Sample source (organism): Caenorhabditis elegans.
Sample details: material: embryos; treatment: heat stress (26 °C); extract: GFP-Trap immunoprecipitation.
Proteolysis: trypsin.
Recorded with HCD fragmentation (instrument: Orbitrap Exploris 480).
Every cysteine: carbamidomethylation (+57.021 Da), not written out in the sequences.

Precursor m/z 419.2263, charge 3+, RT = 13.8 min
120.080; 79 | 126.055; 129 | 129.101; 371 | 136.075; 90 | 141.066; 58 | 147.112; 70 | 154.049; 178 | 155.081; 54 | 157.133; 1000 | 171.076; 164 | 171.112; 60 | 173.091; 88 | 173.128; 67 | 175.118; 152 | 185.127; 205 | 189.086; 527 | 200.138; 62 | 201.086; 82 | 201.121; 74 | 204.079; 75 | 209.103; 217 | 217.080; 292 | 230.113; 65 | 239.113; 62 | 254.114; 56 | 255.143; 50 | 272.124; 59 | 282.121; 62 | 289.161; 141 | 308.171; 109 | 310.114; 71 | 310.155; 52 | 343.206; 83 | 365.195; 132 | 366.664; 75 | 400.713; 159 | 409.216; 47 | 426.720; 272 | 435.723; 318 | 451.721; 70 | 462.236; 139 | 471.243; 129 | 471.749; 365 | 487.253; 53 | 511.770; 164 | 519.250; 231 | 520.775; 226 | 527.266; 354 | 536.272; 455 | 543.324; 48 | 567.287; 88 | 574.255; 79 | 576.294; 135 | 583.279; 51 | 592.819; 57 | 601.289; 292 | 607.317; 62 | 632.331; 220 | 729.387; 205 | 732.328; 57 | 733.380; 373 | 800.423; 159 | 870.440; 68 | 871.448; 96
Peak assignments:
- 157.133: a2
- 175.118: y1
- 185.127: b2
- 255.143: y2-NH3
- 272.124: int. EAA
- 343.206: y3
- 365.195: y6++
- 400.713: y7++
- 471.749: y9++
- 527.266: y10-H2O++
- 536.272: y10++
- 583.279: y5-H2O
- 592.819: y11++
- 601.289: y5
- 729.387: y6
- 800.423: y7
- 871.448: y8
Candidate: AIEAAAKEEAPR
Confidence: 0.99
Molecular formula: C53H90N16O19; Theoretical neutral mass: 1254.6568 Da; Explained intensity: 38%; Backbone bonds with an ion: 9 of 11; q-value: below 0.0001; From protein: Tubulin--tyrosine ligase-like protein 12 (ttll-12, Q09512); Precursor neutral mass: 1254.657 Da; Residues the ladder does not order: A10-P11